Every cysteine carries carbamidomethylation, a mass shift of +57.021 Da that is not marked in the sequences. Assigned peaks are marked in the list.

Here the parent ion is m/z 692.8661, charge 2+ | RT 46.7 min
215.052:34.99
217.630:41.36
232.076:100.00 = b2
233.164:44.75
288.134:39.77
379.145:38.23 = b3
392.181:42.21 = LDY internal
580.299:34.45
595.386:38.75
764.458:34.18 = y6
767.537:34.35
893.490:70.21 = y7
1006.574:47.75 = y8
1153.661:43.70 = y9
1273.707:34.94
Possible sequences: {"ACFLEILDYLK": "90%"}
Modified residues: only the fixed ones
Precursor error: +4.9 ppm
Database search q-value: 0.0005
Order not shown by the fragments: A1-C2, I6-K11

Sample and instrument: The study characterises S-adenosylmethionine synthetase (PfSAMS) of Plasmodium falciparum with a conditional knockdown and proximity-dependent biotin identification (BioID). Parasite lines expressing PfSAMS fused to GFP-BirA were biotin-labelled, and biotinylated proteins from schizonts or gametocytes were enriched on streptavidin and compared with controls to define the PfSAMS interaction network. Experimental condition: organism: Plasmodium falciparum; strain: NF54; extract: streptavidin pull-down of biotinylated proteins; method: nanoLC-MS/MS Orbitrap Exploris 480 DDA positive mode. Proteins were digested with trypsin. For these spectra the fragmentation method was HCD.